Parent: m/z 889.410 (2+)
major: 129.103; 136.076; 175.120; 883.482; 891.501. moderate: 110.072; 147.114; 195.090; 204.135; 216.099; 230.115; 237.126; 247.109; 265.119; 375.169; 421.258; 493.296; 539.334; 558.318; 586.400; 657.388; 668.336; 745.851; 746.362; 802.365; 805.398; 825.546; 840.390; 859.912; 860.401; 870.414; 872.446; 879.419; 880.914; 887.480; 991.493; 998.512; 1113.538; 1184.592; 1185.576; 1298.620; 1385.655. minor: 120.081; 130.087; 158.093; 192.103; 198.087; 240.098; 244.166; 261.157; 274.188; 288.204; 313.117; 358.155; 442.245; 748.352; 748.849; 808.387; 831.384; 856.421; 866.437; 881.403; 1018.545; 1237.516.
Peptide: YTQSNADDPEVHFVR
Confidence: 99%
Share of listed intensity explained: 51% | Bonds covered: 11 of 14 | Neutral mass: 1776.805 Da | Order not shown by the fragments: Y1-T2, N5-A6, P9-E10
Fragment assignments:
175.120  y1 +R
274.188  y2 +V
421.258  y3 +F
558.318  y4 +H
657.388  y5 +V
883.482  y7 +PE
442.245  y7++
998.512  y8 +D
1113.538  y9 +D
1298.620  y11 +NA
1385.655  y12 +S
265.119  b2 +YT
802.365  b14++
158.093  y1-NH3
748.352  y13-H2O++
748.849  y13-NH3++
247.109  b2-H2O
375.169  b3-H2O
237.126  a2
198.087  int. QS-H2O
216.099  int. QS
230.115  int. TQ
110.072  H immonium
120.081  F immonium
136.076  Y immonium

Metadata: Peptides were generated by digestion with trypsin. Fragmentation mode: HCD.